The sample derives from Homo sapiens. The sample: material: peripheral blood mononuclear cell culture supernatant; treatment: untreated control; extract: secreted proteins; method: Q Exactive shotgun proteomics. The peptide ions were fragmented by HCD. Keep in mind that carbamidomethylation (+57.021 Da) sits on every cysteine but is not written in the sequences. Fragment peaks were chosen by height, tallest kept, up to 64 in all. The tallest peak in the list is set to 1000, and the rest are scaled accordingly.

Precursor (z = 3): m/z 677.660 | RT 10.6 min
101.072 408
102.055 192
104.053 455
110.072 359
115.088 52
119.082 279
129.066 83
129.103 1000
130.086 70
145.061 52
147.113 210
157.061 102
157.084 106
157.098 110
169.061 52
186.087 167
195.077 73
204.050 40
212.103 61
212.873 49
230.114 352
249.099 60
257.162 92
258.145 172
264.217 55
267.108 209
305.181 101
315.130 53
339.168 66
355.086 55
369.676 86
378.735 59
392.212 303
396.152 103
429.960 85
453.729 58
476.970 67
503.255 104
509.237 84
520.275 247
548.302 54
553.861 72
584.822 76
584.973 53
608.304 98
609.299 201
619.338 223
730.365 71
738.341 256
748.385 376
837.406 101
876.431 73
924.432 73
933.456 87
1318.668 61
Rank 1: TQIEHEVSSSGQEVQSSAK
Posterior probability: 0.99
Protein: Keratin, type I cytoskeletal 9 (KRT9, P35527)
Residues: 350-368
Species: Homo sapiens
Precursor neutral mass: 2029.958 Da
Stretches of unproven order: T1-Q2, I3-H5, S17-A18
Marked peaks: 101.072 imm. Q; 102.055 imm. E; 110.072 imm. H; 129.103 y1-H2O+; 130.086 y1-NH3+; 145.061 int. SG; 147.113 y1+; 186.087 int. GQ; 212.103 b2-H2O+; 230.114 b2+; 249.099 int. EH-H2O; 267.108 int. EH; 305.181 y3+; 315.130 int. GQE; 369.676 b6++; 392.212 y4+; 396.152 int. EHE; 503.255 y5-NH3+; 509.237 int. IEHE; 520.275 y5+; 609.299 b5+; 619.338 y6+; 730.365 y7-H2O+; 738.341 b6+; 748.385 y7+; 837.406 b7+; 876.431 y8+; 924.432 b8+; 933.456 y9+